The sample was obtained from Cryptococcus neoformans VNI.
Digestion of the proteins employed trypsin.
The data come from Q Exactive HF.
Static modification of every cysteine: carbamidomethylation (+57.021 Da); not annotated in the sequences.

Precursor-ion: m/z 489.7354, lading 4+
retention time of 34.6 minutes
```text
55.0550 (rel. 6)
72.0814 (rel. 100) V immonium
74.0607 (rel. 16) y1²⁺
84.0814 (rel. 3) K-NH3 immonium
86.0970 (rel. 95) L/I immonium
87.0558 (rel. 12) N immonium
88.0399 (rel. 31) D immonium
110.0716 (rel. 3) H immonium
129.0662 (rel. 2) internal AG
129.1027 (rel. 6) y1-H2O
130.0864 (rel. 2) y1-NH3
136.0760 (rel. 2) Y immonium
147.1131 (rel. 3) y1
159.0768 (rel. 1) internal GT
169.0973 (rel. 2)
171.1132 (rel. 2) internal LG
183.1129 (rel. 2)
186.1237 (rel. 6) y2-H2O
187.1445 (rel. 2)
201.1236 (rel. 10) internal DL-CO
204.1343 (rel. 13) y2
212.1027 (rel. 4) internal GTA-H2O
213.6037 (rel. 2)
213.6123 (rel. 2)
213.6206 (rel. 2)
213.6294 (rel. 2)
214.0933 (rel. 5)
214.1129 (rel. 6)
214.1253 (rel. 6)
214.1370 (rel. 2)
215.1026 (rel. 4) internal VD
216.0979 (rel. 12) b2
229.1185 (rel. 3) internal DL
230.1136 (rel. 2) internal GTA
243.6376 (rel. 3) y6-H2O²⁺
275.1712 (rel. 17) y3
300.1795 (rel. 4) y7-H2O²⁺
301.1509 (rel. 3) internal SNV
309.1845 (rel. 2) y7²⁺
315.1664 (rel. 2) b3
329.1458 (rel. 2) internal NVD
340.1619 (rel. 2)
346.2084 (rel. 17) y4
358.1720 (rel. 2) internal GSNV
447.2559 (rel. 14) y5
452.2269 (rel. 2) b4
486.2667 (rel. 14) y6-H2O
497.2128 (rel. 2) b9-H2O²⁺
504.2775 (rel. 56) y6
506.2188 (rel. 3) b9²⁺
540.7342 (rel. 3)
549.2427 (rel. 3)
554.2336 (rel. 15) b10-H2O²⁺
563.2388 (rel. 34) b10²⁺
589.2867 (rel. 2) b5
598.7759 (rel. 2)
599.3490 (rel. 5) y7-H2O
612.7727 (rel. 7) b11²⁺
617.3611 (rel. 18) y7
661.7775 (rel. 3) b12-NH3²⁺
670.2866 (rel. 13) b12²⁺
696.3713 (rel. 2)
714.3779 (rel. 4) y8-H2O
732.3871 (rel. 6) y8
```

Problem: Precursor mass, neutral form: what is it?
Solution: 1954.912 Da, where the mass equals 4 times (m/z − 1.00728).

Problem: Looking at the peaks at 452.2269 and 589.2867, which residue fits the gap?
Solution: Peak-to-peak difference 137.0598; matches histidine (H), residue mass 137.0589.

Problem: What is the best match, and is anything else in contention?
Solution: TNVHHYDGSNVDLGTAAGK [secure, 99%]